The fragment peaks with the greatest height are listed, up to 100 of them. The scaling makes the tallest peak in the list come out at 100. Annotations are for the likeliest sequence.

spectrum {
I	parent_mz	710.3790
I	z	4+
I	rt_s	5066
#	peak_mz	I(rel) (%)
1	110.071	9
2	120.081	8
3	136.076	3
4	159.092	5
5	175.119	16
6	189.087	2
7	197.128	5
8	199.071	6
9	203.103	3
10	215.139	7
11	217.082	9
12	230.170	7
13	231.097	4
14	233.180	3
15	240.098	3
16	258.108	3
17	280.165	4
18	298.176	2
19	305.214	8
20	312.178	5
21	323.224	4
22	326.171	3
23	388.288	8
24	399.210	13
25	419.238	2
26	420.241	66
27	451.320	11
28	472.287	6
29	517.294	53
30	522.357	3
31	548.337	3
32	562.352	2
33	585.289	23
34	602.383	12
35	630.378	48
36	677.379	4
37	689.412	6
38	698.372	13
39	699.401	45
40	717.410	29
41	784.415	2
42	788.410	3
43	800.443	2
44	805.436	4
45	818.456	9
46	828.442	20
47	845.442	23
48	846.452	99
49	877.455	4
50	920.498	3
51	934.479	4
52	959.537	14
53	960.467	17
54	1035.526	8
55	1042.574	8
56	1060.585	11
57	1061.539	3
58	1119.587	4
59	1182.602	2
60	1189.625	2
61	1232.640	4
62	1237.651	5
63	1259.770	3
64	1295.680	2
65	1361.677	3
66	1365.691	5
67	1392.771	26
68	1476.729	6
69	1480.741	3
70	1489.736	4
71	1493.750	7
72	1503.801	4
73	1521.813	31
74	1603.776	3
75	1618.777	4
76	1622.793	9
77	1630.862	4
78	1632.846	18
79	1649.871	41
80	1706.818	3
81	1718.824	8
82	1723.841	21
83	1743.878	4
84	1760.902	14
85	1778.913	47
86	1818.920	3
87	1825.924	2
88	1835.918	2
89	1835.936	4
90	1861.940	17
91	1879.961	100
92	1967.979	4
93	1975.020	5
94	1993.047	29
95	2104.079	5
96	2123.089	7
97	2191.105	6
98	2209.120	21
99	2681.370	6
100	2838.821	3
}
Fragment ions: {"y1": 175.119, "y2": 312.178, "y3": 399.210, "y4": 585.289, "y5": 698.372, "y6": 845.442, "y7": 960.467, "y8": 1392.771, "y9": 1521.813, "y10": 1649.871, "y11": 1778.913, "y12": 1879.961, "y13": 1993.047, "y14(2+)": 1061.539, "y15": 2209.120, "b1": 420.241, "b2": 517.294, "b3": 630.378, "b4": 717.410, "b5": 846.452, "b6": 959.537, "b7": 1060.585, "b8": 1189.625, "y9-H2O": 1503.801, "y10-NH3": 1632.846, "y11-H2O": 1760.902, "y12-H2O": 1861.940, "y13-H2O": 1975.020, "y14-H2O": 2104.079, "y15-H2O": 2191.105, "b4-H2O": 699.401, "b5-H2O": 828.442, "b7-H2O": 1042.574, "a3": 602.383, "a4": 689.412, "a5": 818.456, "internal SE-CO": 189.087, "internal IT-H2O": 197.128, "internal SE-H2O": 199.071, "internal TE-CO": 203.103, "internal IT": 215.139, "internal SE": 217.082, "internal TE": 231.097, "internal EQ-H2O": 240.098, "internal EQ": 258.108, "internal PLS-H2O": 280.165, "internal PLS": 298.176, "internal K(+304.21)D": 548.337, "internal EK(+304.21)": 562.352, "internal EK(+304.21)D": 677.379, "internal QEK(+304.21)D": 805.436, "imm(H)": 110.071, "imm(F)": 120.081, "imm(W)": 159.092, "whole tag": 305.214}
Putative peptide: (+304.21)-DPLSEITEQEK(+304.21)DFLWSHR, 0.99
Theoretical neutral mass: 2837.4845 Da
Error: +0.8 ppm
Matched intensity: 82%
Cleavages seen: 17 of 17
Observed mass: 2837.487 Da

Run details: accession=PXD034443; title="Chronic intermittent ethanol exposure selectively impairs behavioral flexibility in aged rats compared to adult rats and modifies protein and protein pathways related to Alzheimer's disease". The material is from Rattus norvegicus. Experimental condition: material: hippocampus; time: young adult (8 weeks old at start); tmt mix: ethanol gavage and water gavage rats; fraction: 22. Proteins were subjected to digestion with trypsin. Instrument = Q Exactive HF.